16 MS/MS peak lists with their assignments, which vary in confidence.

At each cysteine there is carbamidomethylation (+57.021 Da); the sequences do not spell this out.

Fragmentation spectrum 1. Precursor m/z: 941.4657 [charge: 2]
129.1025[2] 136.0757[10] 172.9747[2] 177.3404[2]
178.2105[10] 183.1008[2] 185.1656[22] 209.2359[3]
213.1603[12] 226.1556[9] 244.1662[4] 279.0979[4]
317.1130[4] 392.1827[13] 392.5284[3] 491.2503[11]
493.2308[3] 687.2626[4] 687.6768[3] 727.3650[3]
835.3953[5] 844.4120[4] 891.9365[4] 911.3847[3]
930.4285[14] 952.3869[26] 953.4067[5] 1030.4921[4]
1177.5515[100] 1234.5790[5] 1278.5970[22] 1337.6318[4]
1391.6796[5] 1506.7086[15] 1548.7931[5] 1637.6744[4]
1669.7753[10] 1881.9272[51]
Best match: VLYDLTPKPPATTEWE, carrying a sodium ion in place of a proton (+21.982 Da) at an undetermined site - fairly confident, 90%
Matched peaks: y10 = 1177.5515, prec = 1881.9272, y11 = 1278.5970, a2 = 185.1656, y13 = 1506.7086, internal LYD = 392.1827, b2 = 213.1603, b4 = 491.2503, y14 = 1669.7753, immonium Y = 136.0757, internal PK = 226.1556, b14 = 1548.7931, y12 = 1391.6796, y14++ = 835.3953, y5 = 687.2626, y15++ = 891.9365, internal YD = 279.0979, internal YDLT = 493.2308

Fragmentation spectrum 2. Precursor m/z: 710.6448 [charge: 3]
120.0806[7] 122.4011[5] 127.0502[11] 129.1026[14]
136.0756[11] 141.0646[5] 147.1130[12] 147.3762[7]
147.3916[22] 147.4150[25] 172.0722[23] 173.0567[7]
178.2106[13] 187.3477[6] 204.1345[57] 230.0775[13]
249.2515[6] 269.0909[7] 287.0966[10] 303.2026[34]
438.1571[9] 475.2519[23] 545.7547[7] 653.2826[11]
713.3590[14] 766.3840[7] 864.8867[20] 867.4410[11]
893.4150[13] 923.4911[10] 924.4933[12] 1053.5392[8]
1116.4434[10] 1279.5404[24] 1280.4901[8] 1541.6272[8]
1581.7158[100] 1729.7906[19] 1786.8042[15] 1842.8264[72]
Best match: GGGDGGFYLNNRDDTDGDVGK as its M+1 isotope - confident, 99%
Monoisotopic mass: 2127.9094 Da
Backbone bonds with an ion: 9 of 20
Protein's organism: Trichoplusia ni
Residues the ladder does not order: G6-F7, Y8-L9, N10-D16, G17-D18
Matched peaks: y14 = 1581.7158, y17 = 1842.8264, y2 = 204.1345, y3 = 303.2026, b3 = 172.0722, y5 = 475.2519, y1-H2O = 129.1026, internal GGD = 230.0775, y16++ = 893.4150, y1 = 147.1130, immonium Y = 136.0756, y12++ = 653.2826, b4 = 287.0966, immonium F = 120.0806, b4-H2O = 269.0909, internal GD = 173.0567

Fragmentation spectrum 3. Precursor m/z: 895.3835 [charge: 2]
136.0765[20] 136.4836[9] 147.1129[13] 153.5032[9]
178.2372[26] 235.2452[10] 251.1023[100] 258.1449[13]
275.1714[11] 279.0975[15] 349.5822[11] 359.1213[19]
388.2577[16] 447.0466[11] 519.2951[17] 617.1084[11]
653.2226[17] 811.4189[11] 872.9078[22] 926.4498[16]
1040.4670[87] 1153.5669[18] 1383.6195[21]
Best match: DYQDDIN(+0.98)NYEMLQK - tentative, 50%; alternatively DYQDDINN(+0.98)YEMLQK - tentative, 45%
The site of the modification is ambiguous.
Protein's organism: Trichoplusia ni
Matched peaks under the best match: a2 = 251.1023, y8 = 1040.4670, y11 = 1383.6195, immonium Y = 136.0765, internal QDD = 359.1213, y9 = 1153.5669, y4 = 519.2951, y3 = 388.2577, b2 = 279.0975, y1 = 147.1129, y2-NH3 = 258.1449, y2 = 275.1714

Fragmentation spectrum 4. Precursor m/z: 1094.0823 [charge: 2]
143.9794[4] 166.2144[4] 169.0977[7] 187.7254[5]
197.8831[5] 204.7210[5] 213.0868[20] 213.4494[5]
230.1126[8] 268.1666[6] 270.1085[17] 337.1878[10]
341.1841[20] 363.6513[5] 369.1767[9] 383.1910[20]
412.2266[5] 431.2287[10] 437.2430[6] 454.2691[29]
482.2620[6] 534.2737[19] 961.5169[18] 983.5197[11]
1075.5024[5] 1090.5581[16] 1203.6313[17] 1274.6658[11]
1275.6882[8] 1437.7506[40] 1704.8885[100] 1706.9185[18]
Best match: LGPDVPAVYALEGSIAVAGGAMK as its M+1 isotope - fairly confident, 90%
Monoisotopic mass: 2185.1453 Da
Backbone bonds with an ion: 9 of 22
Protein's organism: Trichoplusia ni
Residues the ladder does not order: L1-P3, P6-V8, G13-V17, A18-K23
Matched peaks: y18 = 1704.8885, y15 = 1437.7506, a5 = 454.2691, b4 = 383.1910, internal PD = 213.0868, y6 = 534.2737, y11 = 961.5169, y13 = 1203.6313, internal GPD = 270.1085, y12 = 1090.5581, y14 = 1274.6658, b10 = 983.5197, internal PAVY = 431.2287, internal GPDV = 369.1767, internal PA = 169.0977, b5 = 482.2620, b3 = 268.1666

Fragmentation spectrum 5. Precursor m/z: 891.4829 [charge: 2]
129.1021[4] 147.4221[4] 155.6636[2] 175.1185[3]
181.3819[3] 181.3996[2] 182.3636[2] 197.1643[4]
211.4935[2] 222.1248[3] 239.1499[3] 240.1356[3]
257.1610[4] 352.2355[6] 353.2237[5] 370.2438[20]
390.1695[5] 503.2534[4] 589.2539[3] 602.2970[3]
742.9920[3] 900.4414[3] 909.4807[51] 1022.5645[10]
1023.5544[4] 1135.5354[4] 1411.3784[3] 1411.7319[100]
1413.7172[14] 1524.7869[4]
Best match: KQIPYELPPLPTNDR as its M+1 isotope - fairly confident, 90%
Monoisotopic mass: 1779.9519 Da
Backbone bonds with an ion: 6 of 14
Residues the ladder does not order: K1-Q2, P4-E6, P8-L10, P11-D14
Matched peaks: y12 = 1411.7319, y8 = 909.4807, b3 = 370.2438, y9 = 1022.5645, b3-H2O = 352.2355, internal PYE = 390.1695, b3-NH3 = 353.2237, b2 = 257.1610, internal IPYE = 503.2534, y13 = 1524.7869, b2-NH3 = 240.1356, y5 = 602.2970, y1 = 175.1185, b2-H2O = 239.1499

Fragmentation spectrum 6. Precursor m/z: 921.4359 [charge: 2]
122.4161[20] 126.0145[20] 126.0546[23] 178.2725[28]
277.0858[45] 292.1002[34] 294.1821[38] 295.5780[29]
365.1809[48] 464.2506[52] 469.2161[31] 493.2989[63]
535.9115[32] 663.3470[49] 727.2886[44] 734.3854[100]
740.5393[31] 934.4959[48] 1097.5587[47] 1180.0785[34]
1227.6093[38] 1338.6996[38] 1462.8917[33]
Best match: EPLM(+15.99)EEYSIAAQVW(+31.99)K - doubtful, 35%; alternatively anything else - leaning, 65%
Matched peaks: y6 = 734.3854, y3 = 464.2506, y5 = 663.3470, y2 = 365.1809, y8 = 934.4959, y9 = 1097.5587, internal M(+15.99)E = 277.0858, b6-H2O = 727.2886, b4-H2O = 469.2161

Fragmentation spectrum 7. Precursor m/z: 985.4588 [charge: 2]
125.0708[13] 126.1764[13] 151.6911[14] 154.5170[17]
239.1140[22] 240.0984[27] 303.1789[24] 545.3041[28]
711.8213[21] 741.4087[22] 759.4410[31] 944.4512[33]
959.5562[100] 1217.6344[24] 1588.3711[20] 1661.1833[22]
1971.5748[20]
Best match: QQTSCM(+15.99)EESLTLLEQR as its M+1 isotope - fairly confident, 90%
Monoisotopic mass: 1967.8928 Da
Backbone bonds with an ion: 5 of 15
Protein's organism: Trichoplusia ni
Residues the ladder does not order: Q1-M6, S9-L10, T11-L12, L13-E14, Q15-R16
Matched peaks: y8 = 959.5562, y6 = 759.4410, y4 = 545.3041, b2-NH3 = 240.0984, y10 = 1217.6344, y2 = 303.1789, b2-H2O = 239.1140

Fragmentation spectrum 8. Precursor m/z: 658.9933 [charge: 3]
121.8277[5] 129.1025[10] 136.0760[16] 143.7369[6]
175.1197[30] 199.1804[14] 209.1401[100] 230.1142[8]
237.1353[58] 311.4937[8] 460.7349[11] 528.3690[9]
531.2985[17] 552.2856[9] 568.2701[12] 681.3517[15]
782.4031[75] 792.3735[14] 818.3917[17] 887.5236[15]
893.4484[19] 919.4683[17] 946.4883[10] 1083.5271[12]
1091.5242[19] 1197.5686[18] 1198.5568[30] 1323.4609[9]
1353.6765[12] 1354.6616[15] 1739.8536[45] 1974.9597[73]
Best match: HVGVTQGVDYHTLTYER - confident, 99%
Monoisotopic mass: 1973.9595 Da
Backbone bonds with an ion: 8 of 16
Protein's organism: Trichoplusia ni
Residues the ladder does not order: H1-V2, G3-V8, T14-E16
Matched peaks: a2 = 209.1401, y6 = 782.4031, prec = 1974.9597, b2 = 237.1353, y1 = 175.1197, b9 = 893.4484, y9 = 1197.5686, y7 = 919.4683, immonium Y = 136.0760, y5 = 681.3517, y4 = 568.2701, internal TQ = 230.1142

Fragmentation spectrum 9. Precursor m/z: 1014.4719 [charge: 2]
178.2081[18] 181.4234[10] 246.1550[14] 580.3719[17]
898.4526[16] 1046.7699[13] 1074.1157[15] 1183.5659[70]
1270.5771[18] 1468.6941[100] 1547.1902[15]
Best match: GSEPTSPTSPTSPAGAGSPDAR as its M+1 isotope - tentative, 60%; alternatively anything else - tentative, 40%
Matched peaks: y16 = 1468.6941, y13 = 1183.5659, y2 = 246.1550

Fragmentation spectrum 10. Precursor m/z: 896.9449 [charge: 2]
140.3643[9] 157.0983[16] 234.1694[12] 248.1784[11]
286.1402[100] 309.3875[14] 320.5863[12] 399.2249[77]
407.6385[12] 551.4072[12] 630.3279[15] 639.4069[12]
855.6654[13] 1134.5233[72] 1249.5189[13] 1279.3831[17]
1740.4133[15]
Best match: (+43.01)-LELFLPEDYPMSAPK - doubtful, 35%; alternatively anything else - leaning, 65%
Matched peaks: b2 = 286.1402, b3 = 399.2249, y10 = 1134.5233, b1 = 157.0983, y6 = 630.3279

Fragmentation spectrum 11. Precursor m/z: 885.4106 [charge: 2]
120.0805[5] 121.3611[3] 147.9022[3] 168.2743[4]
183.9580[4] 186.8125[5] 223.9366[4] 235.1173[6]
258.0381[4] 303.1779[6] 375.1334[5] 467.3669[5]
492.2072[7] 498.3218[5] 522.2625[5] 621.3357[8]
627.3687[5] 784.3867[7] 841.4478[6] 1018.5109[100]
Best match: FTQDMQPHYVYSPR as its M+1 isotope - fairly confident, 90%
Monoisotopic mass: 1767.8039 Da
Backbone bonds with an ion: 5 of 13
Residues the ladder does not order: F1-D4, M5-Q6, P7-H8, Y11-R14
Matched peaks: y8 = 1018.5109, y5 = 621.3357, b4 = 492.2072, y6 = 784.3867, internal PH = 235.1173, y4 = 522.2625, internal QDM = 375.1334, immonium F = 120.0805

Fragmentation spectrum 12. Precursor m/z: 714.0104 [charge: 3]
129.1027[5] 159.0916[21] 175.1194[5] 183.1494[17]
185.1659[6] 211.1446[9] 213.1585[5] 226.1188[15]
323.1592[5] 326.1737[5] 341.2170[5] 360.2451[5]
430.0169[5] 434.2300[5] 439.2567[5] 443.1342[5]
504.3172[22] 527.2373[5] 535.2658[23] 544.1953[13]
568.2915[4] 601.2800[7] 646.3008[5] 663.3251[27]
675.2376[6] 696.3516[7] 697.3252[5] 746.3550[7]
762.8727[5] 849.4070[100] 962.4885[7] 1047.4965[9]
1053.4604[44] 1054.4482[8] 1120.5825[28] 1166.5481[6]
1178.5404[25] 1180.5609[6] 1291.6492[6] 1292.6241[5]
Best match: KYLVPDTN(+0.98)DMIWQTQMR - fairly confident, 85%; alternatively anything else - doubtful, 15%
Monoisotopic mass: 2139.0129 Da
Backbone bonds with an ion: 7 of 16
Residues the ladder does not order: K1-V4, P5-D9, T14-M16
Matched peaks: y6 = 849.4070, y5 = 663.3251, b10 = 1178.5404, y4 = 535.2658, b4 = 504.3172, immonium W = 159.0916, b9 = 1047.4965, y7 = 962.4885, internal LV-CO = 185.1659, y5-NH3 = 646.3008, y1 = 175.1194, internal LV = 213.1585, y5-H2O++ = 323.1592

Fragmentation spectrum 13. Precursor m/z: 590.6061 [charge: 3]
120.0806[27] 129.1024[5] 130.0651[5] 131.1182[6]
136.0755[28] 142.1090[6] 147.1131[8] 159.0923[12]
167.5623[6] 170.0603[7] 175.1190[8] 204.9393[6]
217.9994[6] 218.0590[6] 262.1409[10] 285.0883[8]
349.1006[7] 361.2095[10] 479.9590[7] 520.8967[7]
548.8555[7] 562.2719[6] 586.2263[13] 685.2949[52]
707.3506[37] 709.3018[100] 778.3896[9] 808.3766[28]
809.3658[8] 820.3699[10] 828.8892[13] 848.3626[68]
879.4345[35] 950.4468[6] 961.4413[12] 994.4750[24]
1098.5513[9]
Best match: FDHDAVYIVGCMVDK as its M+1 isotope - confident, 99%
Monoisotopic mass: 1767.7960 Da
Backbone bonds with an ion: 8 of 14
Protein's organism: Trichoplusia ni
Residues the ladder does not order: F1-A5, G10-M12
Matched peaks: y6 = 709.3018, b7 = 848.3626, b6 = 685.2949, y7 = 808.3766, immonium Y = 136.0755, immonium F = 120.0806, b5 = 586.2263, b8 = 961.4413, y3 = 361.2095, a7 = 820.3699, y2 = 262.1409, y1 = 147.1131, internal GCM = 349.1006, internal GC = 218.0590, y1-H2O = 129.1024

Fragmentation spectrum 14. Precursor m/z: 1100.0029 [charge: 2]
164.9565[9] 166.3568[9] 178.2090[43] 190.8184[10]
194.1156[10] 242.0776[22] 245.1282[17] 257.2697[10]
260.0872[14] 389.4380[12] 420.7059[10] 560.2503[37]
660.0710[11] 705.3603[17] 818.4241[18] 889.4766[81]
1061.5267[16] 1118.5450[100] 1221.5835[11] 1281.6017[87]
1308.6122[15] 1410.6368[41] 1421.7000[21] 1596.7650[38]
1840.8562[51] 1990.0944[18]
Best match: DGSVPFWEYGGN(+0.98)AIASGESVR - fairly confident, 90%
Monoisotopic mass: 2197.9916 Da
Backbone bonds with an ion: 9 of 20
Residues the ladder does not order: D1-S3, P5-W7, G11-N12, A15-R21
Matched peaks: y12 = 1118.5450, y13 = 1281.6017, y9 = 889.4766, y17 = 1840.8562, y14 = 1410.6368, internal PFWE = 560.2503, b3-H2O = 242.0776, y8 = 818.4241, internal PF = 245.1282, y7 = 705.3603, y11 = 1061.5267, b3 = 260.0872

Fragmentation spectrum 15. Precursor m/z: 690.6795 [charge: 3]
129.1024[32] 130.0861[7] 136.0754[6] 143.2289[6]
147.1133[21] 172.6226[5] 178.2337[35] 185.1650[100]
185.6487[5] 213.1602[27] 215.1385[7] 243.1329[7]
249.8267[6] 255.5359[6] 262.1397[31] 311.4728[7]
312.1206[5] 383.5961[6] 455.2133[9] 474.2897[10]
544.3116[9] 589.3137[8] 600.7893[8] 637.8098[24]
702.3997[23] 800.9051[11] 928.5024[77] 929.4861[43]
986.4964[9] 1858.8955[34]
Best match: VIEEAKEN(+0.98)NNPEIDLVDK - doubtful, 30%; alternatively VIEEAKENNN(+0.98)PEIDLVDK - doubtful, 30%; alternatively VIEEAKENN(+0.98)NPEIDLVDK - doubtful, 30%
Matched peaks under the best match: a2 = 185.1650, y8 = 928.5024, y1-H2O = 129.1024, y2 = 262.1397, b2 = 213.1602, y6 = 702.3997, y1 = 147.1133, y4 = 474.2897, internal PEID = 455.2133, y5 = 589.3137, y1-NH3 = 130.0861, internal IE-CO = 215.1385, internal IE = 243.1329

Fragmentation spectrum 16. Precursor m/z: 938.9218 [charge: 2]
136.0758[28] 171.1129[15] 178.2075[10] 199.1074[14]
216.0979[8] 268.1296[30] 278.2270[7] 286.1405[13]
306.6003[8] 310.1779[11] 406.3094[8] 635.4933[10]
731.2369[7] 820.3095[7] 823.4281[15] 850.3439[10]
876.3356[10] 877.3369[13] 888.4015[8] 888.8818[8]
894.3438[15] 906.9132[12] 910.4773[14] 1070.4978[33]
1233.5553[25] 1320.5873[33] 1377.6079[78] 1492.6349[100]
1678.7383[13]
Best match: TPSVN(+0.98)GSYCSPYSSLTR - confident, 99%
Monoisotopic mass: 1875.8309 Da
Backbone bonds with an ion: 9 of 16
Residues the ladder does not order: C9-S10, P11-R17
Matched peaks: y13 = 1492.6349, y12 = 1377.6079, y9 = 1070.4978, y11 = 1320.5873, b3-H2O = 268.1296, immonium Y = 136.0758, y10 = 1233.5553, y7 = 823.4281, a2 = 171.1129, b2 = 199.1074, b3 = 286.1405, y15 = 1678.7383, y16++ = 888.4015

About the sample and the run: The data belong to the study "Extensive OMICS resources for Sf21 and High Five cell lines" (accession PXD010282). Species in the dataset: Spodoptera frugiperda and Trichoplusia ni. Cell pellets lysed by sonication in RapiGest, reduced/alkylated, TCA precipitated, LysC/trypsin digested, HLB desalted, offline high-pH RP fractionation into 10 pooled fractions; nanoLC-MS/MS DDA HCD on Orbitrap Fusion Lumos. Cleavage enzyme: trypsin. These are deconvoluted peaks, so an ion of higher charge, the precursor included, can appear at its 1+ m/z.